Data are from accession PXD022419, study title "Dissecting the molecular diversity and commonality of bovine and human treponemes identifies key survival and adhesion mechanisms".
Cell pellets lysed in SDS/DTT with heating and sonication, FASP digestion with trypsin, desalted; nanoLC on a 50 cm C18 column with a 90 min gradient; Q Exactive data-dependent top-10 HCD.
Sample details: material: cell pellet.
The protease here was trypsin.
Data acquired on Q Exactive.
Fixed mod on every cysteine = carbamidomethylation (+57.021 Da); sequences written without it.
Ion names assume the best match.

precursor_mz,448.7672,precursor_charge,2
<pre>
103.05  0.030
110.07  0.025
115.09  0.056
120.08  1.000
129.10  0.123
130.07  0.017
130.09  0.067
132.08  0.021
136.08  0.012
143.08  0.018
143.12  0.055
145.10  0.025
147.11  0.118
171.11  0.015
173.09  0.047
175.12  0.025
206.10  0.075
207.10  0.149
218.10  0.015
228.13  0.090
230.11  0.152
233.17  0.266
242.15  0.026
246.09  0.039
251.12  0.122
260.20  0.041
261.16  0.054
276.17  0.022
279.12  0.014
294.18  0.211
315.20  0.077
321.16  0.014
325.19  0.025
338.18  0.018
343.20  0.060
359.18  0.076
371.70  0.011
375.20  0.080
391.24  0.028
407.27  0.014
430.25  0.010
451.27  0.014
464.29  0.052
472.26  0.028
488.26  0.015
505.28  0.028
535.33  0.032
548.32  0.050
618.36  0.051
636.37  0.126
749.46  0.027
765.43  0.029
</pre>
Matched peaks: immonium F (120.08), y1-H2O+ (129.10), y1-NH3+ (130.09), int. GI-CO (143.12), int. TA-CO (145.10), y1+ (147.11), int. GI (171.11), int. TA (173.09), int. TAG (230.11), a2+ (233.17), int. AGI (242.15), b2+ (261.16), y2-H2O+ (276.17), y2+ (294.18), int. LTAG (343.20), y3+ (407.27), y4+ (464.29), b5-H2O+ (472.26), y5+ (535.33), y6-H2O+ (618.36), y6+ (636.37), y7+ (749.46)
Proposed sequence: FLTAGIFK
Certainty: near certain
Competing matches: n/a
Mods: none
Molecular formula: C45H69N9O10
Monoisotopic mass: 895.5167 Da
Mass error: +3.5 ppm
Explained intensity: 68%
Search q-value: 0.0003
Precursor neutral mass: 895.520 Da
Order not fixed by the main ion series: none